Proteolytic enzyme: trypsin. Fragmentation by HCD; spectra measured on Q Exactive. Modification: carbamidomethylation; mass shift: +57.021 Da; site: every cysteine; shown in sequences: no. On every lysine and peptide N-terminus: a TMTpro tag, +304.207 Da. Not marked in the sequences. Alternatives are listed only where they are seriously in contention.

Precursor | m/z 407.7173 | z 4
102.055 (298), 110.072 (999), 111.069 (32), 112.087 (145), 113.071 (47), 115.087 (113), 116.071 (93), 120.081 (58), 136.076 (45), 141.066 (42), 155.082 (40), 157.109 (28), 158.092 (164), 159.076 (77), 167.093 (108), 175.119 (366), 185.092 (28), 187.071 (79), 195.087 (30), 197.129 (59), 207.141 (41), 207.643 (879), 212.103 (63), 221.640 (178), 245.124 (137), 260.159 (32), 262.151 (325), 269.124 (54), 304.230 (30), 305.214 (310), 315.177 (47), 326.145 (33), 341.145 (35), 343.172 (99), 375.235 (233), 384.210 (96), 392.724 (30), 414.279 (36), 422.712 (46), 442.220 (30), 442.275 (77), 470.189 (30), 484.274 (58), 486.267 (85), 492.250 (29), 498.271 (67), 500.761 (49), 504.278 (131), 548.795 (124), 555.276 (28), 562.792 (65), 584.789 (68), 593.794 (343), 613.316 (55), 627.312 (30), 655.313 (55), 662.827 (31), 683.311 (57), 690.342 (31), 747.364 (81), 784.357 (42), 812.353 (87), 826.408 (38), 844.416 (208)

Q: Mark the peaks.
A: imm E at 102.06, imm H at 110.07, imm R-NH3 at 112.09, PG internal at 155.08, y1-H2O at 157.11, y1-NH3 at 158.09, GE-CO internal at 159.08, y1 at 175.12, GE internal at 187.07, PGG internal at 212.10, b1^2 at 221.64, y2-NH3 at 245.12, y2 at 262.15, tag ion at 305.21, PGGE internal at 341.15, GER internal at 343.17, y3 at 375.24, b4-NH3^2 at 384.21, b4^2 at 392.72, a1 at 414.28, y8^2 at 422.71, b1 at 442.28, PGGEE internal at 470.19, y4-H2O at 486.27, y9-NH3^2 at 492.25, b7^2 at 498.27, y9^2 at 500.76, y4 at 504.28, b8^2 at 562.79, y11-H2O^2 at 584.79, y11^2 at 593.79, b9^2 at 627.31, y6 at 690.34, y7 at 747.36, y8-H2O at 826.41, y8 at 844.42

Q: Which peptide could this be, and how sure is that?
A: HGERPGGEELSR
Conf.: high
Alternative assignments: none

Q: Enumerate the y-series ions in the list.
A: y1, y2, y3, y4, y6, y7, y8, y9 and y11.

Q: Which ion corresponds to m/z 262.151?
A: Peak m/z 262.151 -> y2: the last 2 residues (SR), charge 1+.

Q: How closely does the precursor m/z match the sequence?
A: +0.1 ppm, based on a calculated m/z of 407.7172.